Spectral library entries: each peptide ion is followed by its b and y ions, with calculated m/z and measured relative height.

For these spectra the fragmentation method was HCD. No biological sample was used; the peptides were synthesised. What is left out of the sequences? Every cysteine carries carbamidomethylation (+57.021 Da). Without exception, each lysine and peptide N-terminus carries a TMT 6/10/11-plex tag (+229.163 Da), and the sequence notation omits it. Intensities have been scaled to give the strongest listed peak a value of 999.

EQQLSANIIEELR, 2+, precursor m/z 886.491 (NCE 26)
[175.119, 4] [y1]  [288.203, 8] [y2]  [359.213, 4] [b1]
[417.246, 3] [y3]  [487.271, 3] [b2]  [546.288, 1] [y4]
[615.330, 4] [b3]  [659.372, 1] [y5]  [728.414, 4] [b4]
[772.456, 1] [y6]  [815.446, 2] [b5]  [886.483, 999] [b6]
[957.536, 2] [y8]  [1000.526, 2] [b7]  [1044.568, 4] [y9]
[1113.610, 3] [b8]  [1157.652, 3] [y10]  [1226.694, 2] [b9]
[1285.711, 2] [y11]  [1355.737, 2] [b10]  [1413.770, 3] [y12]
[1484.779, 4] [b11]  [1597.864, 2] [b12]

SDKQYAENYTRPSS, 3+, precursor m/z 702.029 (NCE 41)
[317.202, 180] [b1]  [395.247, 170] [b3^2]  [432.229, 999] [b2]
[446.236, 799] [y4]  [459.276, 609] [b4^2]  [540.808, 490] [b5^2]
[547.283, 210] [y5]  [576.327, 430] [b6^2]  [640.848, 529] [b7^2]
[697.869, 719] [b8^2]  [710.347, 170] [y6]  [779.401, 80] [b9^2]
[824.390, 350] [y7]  [836.928, 120] [y12^2]  [953.432, 170] [y8]
[1024.469, 190] [y9]  [1187.533, 90] [y10]  [1315.591, 50] [y11]

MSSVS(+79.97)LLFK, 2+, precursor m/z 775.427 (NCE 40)
[361.211, 579] [b1]  [376.276, 999] [y1]  [448.243, 340] [b2]
[508.293, 30] [y6^2]  [523.344, 709] [y2]  [535.275, 460] [b3]
[634.343, 250] [b4]  [636.428, 330] [y3]  [749.512, 180] [y4]

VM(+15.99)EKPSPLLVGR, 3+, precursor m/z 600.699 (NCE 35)
[175.119, 913] [y1]  [232.140, 171] [y2]  [327.719, 57] [y6^2]
[329.239, 671] [b1]  [331.209, 128] [y3]  [444.293, 214] [y4]
[481.791, 742] [b4^2]  [573.833, 457] [b6^2]  [598.390, 999] [y9^2]
[605.317, 114] [b3]  [654.430, 814] [y6]  [662.911, 371] [y10^2]
[678.902, 856] [b8^2]  [735.444, 714] [b9^2]  [736.429, 671] [y11^2]
[741.462, 228] [y7]  [784.978, 214] [b10^2]  [813.489, 285] [b11^2]
[838.515, 856] [y8]

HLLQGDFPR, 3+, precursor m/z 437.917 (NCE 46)
[175.119, 240] [y1]  [184.118, 70] [b1^2]  [210.124, 10] [y3^2]
[272.172, 160] [y2]  [367.229, 999] [b1]  [419.240, 210] [y3]
[480.313, 210] [b2]  [534.267, 10] [y4]  [591.289, 50] [y5]
[593.397, 20] [b3]  [719.347, 20] [y6]

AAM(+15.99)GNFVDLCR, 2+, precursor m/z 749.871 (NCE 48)
[175.119, 999] [y1]  [301.207, 839] [b1]  [335.150, 220] [y2]
[372.244, 519] [b2]  [448.234, 979] [y3]  [519.280, 40] [b3]
[563.261, 70] [y4]  [576.301, 20] [b4]  [662.329, 30] [y5]
[690.344, 50] [b5]  [809.397, 30] [y6]  [923.440, 10] [y7]
[980.462, 80] [y8]

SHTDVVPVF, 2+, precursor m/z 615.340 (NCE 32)
[166.086, 20] [y1]  [265.155, 70] [y2]  [317.202, 10] [b1]
[335.672, 559] [b4^2]  [362.207, 460] [y3]  [385.206, 519] [b5^2]
[434.740, 220] [b6^2]  [454.261, 50] [b2]  [461.276, 30] [y4]
[483.266, 90] [b7^2]  [555.309, 40] [b3]  [670.336, 519] [b4]
[769.404, 759] [b5]  [868.473, 999] [b6]

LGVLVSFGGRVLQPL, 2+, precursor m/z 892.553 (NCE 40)
[132.102, 110] [y1]  [229.155, 440] [y2]  [343.254, 559] [b1]
[357.213, 60] [y3]  [400.276, 909] [b2]  [499.344, 999] [b3]
[608.374, 300] [b10^2]  [612.428, 849] [b4]  [711.497, 430] [b5]
[778.480, 70] [b13^2]  [798.529, 300] [b6]  [839.510, 120] [y8]
[945.597, 130] [b7]  [986.578, 170] [y9]  [1059.640, 170] [b9]
[1073.610, 320] [y10]  [1172.679, 260] [y11]  [1285.763, 220] [y12]
[1384.831, 120] [y13]  [1441.853, 340] [y14]  [1555.952, 90] [b13]

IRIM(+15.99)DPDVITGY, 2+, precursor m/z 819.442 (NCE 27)
[182.081, 130] [y1]  [239.103, 120] [y2]  [340.150, 240] [y3]
[343.254, 10] [b1]  [453.234, 70] [y4]  [499.355, 20] [b2]
[543.794, 629] [b7^2]  [552.303, 20] [y5]  [593.329, 539] [b8^2]
[612.439, 10] [b3]  [649.871, 999] [b9^2]  [700.394, 769] [b10^2]
[728.905, 430] [b11^2]  [759.475, 20] [b4]  [764.383, 380] [y7]
[874.502, 609] [b5]  [1086.582, 130] [b7]  [1185.650, 260] [b8]
[1295.630, 10] [y11]  [1298.734, 360] [b9]  [1399.782, 30] [b10]
[1456.803, 20] [b11]